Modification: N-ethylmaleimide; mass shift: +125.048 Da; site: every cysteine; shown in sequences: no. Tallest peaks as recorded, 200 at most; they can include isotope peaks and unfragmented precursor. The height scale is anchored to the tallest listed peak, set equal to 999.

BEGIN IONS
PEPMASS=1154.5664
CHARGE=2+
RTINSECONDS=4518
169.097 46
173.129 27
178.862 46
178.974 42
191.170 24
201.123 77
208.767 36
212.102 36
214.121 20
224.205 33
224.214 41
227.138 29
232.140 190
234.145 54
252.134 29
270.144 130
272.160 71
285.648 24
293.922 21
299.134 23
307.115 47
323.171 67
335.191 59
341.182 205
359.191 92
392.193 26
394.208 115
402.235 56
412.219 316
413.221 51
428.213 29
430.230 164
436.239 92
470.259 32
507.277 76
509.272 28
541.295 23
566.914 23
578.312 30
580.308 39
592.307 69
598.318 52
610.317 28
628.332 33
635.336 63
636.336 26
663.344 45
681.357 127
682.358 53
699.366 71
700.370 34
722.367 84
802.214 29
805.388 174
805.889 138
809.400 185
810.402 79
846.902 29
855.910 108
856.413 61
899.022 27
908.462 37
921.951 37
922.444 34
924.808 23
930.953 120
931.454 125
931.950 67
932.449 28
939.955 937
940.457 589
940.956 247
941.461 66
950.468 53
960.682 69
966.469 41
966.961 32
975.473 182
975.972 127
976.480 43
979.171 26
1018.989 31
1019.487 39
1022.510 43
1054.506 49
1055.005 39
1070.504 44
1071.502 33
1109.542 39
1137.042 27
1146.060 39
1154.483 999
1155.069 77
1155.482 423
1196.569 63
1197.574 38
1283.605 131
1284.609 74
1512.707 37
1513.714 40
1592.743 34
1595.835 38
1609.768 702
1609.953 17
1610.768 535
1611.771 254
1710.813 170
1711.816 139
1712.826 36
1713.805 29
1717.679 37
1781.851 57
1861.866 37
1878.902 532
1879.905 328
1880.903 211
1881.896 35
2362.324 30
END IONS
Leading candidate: SLASAPATPTQSSSNVSSGAATTSK
Match probability: 0.99
Could also be: none found
PTMs: none
Formula: C93H158N28O40
Calculated monoisotopic mass: 2307.1190 Da
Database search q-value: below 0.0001
From protein: ATP-dependent helicase brm (brm, P25439)
Observed mass: 2307.118 Da
Order not fixed by the main ion series: S1-L2, T10-Q11, S24-K25
Peak assignments: 169.097 int AP, 173.129 a2, 201.123 b2, 234.145 y2, 252.134 int PAT-18, 270.144 int PAT, 272.160 b3, 335.191 y3, 341.182 b4-18, 359.191 b4, 402.235 a5, 412.219 b5-18, 413.221 b5-18 M+1, 428.213 int TPTQ, 430.230 b5, 436.239 y4, 507.277 y5, 509.272 b6-18, 578.312 y6, 580.308 b7-18, 598.318 b7, 635.336 y7, 636.336 y7 M+1, 681.357 b8-18, 682.358 b8-18 M+1, 699.366 b8, 700.370 b8 M+1, 722.367 y8, 805.388 y17^2, 805.889 y17^2 M+1, 809.400 y9, 810.402 y9 M+1, 846.902 y18-18^2, 855.910 y18^2, 856.413 y18^2 M+1, 908.462 y10, 930.953 y20-18^2, 931.454 y20-18^2 M+1, 931.950 y20-18^2 M+2, 932.449 y20-18^2 M+3, 939.955 y20^2, 940.457 y20^2 M+1, 940.956 y20^2 M+2, 941.461 y20^2 M+3, 966.469 y21-18^2, 975.473 y21^2, 975.972 y21^2 M+1, 976.480 y21^2 M+2, 1018.989 y22^2, 1019.487 y22^2 M+1, 1022.510 y11, 1054.506 y23^2, 1055.005 y23^2 M+1, 1109.542 y12, 1146.060 prec-17^2, 1196.569 y13, 1197.574 y13 M+1, 1283.605 y14, 1284.609 y14 M+1, 1512.707 y16, 1513.714 y16 M+1, 1592.743 y17-17, 1609.768 y17, 1610.768 y17 M+1, 1611.771 y17 M+2, 1710.813 y18, 1711.816 y18 M+1, 1712.826 y18 M+2, 1713.805 b19-17, 1781.851 y19, 1861.866 y20-17, 1878.902 y20, 1879.905 y20 M+1, 1880.903 y20 M+2, 1881.896 y20 M+3

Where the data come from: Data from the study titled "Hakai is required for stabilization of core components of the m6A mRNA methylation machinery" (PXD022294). The sample is from Drosophila melanogaster. Sample details: strain: S2R+; material: cells; genotype: control knockdown (lacZ dsRNA). The protease here was trypsin. MS2 spectra: HCD, acquired on Q Exactive Plus.